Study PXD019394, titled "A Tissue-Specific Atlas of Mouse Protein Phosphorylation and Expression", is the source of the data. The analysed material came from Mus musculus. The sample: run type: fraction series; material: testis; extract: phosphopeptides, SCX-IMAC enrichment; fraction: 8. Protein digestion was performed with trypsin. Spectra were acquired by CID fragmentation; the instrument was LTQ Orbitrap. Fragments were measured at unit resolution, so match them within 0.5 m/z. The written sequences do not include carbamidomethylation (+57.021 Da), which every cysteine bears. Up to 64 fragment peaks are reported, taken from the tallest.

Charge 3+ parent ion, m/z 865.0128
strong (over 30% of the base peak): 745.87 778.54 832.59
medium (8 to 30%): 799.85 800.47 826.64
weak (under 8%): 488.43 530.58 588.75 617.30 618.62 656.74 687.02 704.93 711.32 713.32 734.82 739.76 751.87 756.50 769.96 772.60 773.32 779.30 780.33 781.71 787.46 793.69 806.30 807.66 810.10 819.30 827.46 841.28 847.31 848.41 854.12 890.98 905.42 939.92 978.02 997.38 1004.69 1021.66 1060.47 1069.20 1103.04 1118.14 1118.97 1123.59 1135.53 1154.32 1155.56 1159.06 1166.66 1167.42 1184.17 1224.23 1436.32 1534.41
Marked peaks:
mz,ion
530.58,y10^2+
617.30,y5
687.02,y13-98^2+
778.54,y20^3+ or b20^3+
787.46,y7
832.59,prec-98^3+
939.92,b17-98^2+
1436.32,b12-98
Interpretation: LFPACHDS(+79.97)DES(+79.97)DSGKAVEVQNK
Probability: 55%
Lower-ranked matches: LFPACHDS(+79.97)DESDS(+79.97)GKAVEVQNK [20%]; LFPACHDSDES(+79.97)DS(+79.97)GKAVEVQNK [20%]
Positional isomers that this scan does not fully resolve.
Protein match: DNA (cytosine-5)-methyltransferase 3A (Dnmt3a, O88508)
Residues: 379-400
Observed mass: 2592.017 Da